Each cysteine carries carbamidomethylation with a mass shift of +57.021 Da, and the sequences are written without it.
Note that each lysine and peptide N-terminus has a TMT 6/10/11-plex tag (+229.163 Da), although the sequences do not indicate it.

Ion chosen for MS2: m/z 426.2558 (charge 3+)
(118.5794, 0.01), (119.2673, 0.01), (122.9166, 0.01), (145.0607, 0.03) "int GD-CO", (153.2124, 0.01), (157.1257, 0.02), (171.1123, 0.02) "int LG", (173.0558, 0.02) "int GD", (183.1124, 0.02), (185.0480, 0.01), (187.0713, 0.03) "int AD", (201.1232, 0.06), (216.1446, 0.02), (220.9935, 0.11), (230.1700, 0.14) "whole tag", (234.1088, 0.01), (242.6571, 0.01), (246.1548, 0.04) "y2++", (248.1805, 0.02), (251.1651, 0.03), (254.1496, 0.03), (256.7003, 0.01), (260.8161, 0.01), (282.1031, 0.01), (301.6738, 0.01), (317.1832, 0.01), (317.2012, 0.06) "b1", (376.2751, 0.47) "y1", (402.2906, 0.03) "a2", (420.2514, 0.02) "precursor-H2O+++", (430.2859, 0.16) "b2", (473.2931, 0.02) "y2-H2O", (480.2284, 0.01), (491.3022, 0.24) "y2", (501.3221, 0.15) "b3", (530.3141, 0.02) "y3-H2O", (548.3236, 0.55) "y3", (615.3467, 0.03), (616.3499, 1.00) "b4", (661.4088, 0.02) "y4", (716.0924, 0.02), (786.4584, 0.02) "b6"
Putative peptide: SIADLGDK
Match confidence: 99%
Mods: only the fixed ones
Formula: C50[13C]8H99N11[15N]2O18
Matched intensity: 86%
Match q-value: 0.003
Protein match: Chaperone protein DnaK (dnaK, A0A6P1ZEN0)
Location: 543-550
Measured neutral mass: 1275.746 Da
Order not shown by the fragments: none

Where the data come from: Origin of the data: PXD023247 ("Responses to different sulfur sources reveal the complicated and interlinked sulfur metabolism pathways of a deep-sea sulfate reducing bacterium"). The sample was sourced from Oceanidesulfovibrio marinus. Recorded for this sample: run type: fraction series; strain: CS1; material: cells. The proteins had been digested by trypsin. Instrument and fragmentation method: Q Exactive Plus, HCD.